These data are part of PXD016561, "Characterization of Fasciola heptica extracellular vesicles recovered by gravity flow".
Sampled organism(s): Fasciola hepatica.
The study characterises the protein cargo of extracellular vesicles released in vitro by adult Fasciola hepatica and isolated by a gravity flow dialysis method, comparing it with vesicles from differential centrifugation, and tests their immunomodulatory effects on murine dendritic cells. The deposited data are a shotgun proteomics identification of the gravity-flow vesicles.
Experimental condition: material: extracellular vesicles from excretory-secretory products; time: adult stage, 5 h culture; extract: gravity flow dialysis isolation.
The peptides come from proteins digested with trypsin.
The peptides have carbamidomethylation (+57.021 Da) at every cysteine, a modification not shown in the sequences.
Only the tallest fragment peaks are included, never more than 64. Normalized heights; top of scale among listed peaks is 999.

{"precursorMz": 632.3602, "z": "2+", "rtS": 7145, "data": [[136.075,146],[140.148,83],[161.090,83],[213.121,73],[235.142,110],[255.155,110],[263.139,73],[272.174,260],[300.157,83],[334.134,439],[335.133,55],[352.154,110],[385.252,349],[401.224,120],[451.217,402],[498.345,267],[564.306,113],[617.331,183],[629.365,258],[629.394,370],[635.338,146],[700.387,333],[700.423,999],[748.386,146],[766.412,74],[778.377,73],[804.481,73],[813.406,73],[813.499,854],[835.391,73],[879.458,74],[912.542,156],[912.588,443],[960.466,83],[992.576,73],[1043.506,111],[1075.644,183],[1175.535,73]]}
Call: TSYVIAMLLPR
Reliability: 99%
Elemental formula: C58H98N14O15S; Explained intensity: 73%; Bond coverage: 8 of 10; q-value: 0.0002; Protein: Drug transporter (D915_007900, A0A2H1C1T4); Residues: 161-171
What each peak is: 136.075 -> imm(Y); 161.090 -> a2; 263.139 -> internal YV; 272.174 -> y2; 334.134 -> b3-H2O; 352.154 -> b3; 385.252 -> y3; 451.217 -> b4; 498.345 -> y4; 564.306 -> b5; 617.331 -> b6-H2O; 629.394 -> y5; 635.338 -> b6; 700.423 -> y6; 748.386 -> b7-H2O; 813.499 -> y7; 879.458 -> b8; 912.588 -> y8; 1075.644 -> y9